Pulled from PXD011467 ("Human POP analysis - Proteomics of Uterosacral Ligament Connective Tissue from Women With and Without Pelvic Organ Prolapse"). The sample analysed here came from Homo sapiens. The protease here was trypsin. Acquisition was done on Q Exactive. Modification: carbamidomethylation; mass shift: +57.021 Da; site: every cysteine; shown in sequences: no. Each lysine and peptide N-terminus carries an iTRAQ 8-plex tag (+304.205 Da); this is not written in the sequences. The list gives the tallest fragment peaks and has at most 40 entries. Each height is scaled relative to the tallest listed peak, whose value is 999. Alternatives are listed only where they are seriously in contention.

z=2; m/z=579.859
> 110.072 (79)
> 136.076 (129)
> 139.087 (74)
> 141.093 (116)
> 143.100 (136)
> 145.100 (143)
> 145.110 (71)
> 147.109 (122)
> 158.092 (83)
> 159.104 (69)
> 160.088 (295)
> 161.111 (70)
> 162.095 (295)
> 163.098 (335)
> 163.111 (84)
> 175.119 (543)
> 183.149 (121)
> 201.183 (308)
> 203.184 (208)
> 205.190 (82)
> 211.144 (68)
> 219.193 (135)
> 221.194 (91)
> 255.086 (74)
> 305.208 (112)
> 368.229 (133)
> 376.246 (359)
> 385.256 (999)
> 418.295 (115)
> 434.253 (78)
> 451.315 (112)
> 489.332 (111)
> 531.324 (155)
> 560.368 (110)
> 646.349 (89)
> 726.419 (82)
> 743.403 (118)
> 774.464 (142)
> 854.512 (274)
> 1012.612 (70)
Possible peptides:
#1 AIAVDPIR: 95%
Modified residues: only the fixed ones; Formula: C45[13C]7H91N14[15N]O14; Monoisotopic mass: 1157.7075 Da; Measured neutral mass: 1157.703 Da
Annotation:
m/z 158.09: y1-NH3
m/z 175.12: y1
m/z 368.23: y3-NH3
m/z 376.25: b1
m/z 385.26: y3
m/z 489.33: b2
m/z 560.37: b3
m/z 774.46: b5